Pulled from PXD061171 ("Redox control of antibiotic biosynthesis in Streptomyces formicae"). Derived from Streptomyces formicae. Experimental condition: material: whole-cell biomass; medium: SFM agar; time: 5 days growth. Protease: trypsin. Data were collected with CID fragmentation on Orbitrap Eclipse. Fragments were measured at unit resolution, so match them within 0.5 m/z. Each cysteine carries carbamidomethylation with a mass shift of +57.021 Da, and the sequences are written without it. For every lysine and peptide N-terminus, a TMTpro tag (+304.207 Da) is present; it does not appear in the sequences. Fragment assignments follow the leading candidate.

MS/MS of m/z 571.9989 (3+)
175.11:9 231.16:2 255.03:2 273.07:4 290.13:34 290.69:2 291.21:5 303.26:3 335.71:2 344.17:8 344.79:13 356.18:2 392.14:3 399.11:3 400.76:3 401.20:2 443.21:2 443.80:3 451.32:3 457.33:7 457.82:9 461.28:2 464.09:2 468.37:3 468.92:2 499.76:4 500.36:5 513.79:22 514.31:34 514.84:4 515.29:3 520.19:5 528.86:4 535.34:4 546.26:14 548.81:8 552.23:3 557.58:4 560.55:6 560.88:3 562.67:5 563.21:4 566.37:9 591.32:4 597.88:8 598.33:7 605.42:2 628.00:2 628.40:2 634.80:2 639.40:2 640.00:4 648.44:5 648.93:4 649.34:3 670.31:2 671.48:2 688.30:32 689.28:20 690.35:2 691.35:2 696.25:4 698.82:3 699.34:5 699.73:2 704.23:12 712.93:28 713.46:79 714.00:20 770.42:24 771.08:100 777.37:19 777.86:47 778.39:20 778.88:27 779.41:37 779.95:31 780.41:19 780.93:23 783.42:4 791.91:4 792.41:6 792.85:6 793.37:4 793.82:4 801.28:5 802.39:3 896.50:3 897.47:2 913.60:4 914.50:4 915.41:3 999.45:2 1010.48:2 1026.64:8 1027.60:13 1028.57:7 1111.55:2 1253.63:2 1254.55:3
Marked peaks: 175.11 y1, 290.13 y2, 344.79 y6(2+), 457.82 y8(2+), 461.28 b1, 513.79 b6(2+), 520.19 y4, 566.37 precursor-H2O(3+), 591.32 y5, 597.88 b8(2+), 648.44 b9(2+), 688.30 y6, 712.93 b10(2+), 770.42 b11(2+), 801.28 y7, 802.39 y7 iso1, 913.60 b5, 914.50 y8, 915.41 y8 iso1, 1026.64 b6, 1027.60 y9, 1028.57 y9 iso1, 1253.63 y11
Top hit: RPELLLPATEDR, probability 99%
Elemental formula: C69[13C]7H129N19[15N]2O23 | Calculated mass: 1712.9746 Da | Mass error: +0.2 ppm | Matched intensity: 26% | From protein: Homoserine kinase (thrB, A0A291QFV4) | Measured neutral mass: 1712.975 Da | Residues whose order the peaks leave open: P2-E3